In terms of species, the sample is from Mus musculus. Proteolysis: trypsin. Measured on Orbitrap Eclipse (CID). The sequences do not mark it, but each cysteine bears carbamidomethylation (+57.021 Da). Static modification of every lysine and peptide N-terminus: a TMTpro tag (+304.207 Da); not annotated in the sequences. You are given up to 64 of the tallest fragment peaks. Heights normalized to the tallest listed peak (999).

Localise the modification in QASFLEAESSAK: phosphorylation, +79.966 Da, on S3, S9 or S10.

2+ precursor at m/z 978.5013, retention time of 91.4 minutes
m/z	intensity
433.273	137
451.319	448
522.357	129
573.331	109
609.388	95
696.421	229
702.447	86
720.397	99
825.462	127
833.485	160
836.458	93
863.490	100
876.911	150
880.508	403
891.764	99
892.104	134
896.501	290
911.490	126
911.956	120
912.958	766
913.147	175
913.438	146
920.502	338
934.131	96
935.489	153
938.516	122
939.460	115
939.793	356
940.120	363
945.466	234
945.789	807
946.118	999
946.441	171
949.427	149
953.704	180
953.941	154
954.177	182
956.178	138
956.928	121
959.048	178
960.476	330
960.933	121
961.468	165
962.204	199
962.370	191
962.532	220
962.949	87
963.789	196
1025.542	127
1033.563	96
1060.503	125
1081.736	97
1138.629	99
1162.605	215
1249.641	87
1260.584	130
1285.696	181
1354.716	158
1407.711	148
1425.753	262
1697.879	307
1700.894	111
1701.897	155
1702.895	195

Putting the modification on S3 matches y4 at 696.421, y6 at 896.501 and y9 at 1285.696; putting it on S9 does not. Agreement with y4 at 696.421, y6 at 896.501 and y9 at 1285.696 is found for S3 but not for S10. It sits on S3: QAS(+79.97)FLEAESSAK.

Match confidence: 99%
Labelled peaks: 451.319 -> y1 | 896.501 -> y6 | 1425.753 -> y11-98 | 696.421 -> y4 | 962.532 -> b6-98 | 1162.605 -> b8-98 | 1285.696 -> y9 | 833.485 -> b5-98 | 1354.716 -> y10-98 | 1407.711 -> b11-98 | 433.273 -> b1 | 1260.584 -> b8 | 522.357 -> y2 | 825.462 -> y5 | 1025.542 -> y7 | 1060.503 -> b6 | 573.331 -> b3-98 | 1138.629 -> y8 | 720.397 -> b4-98 | 1033.563 -> b7-98 | 609.388 -> y3 | 1249.641 -> b9-98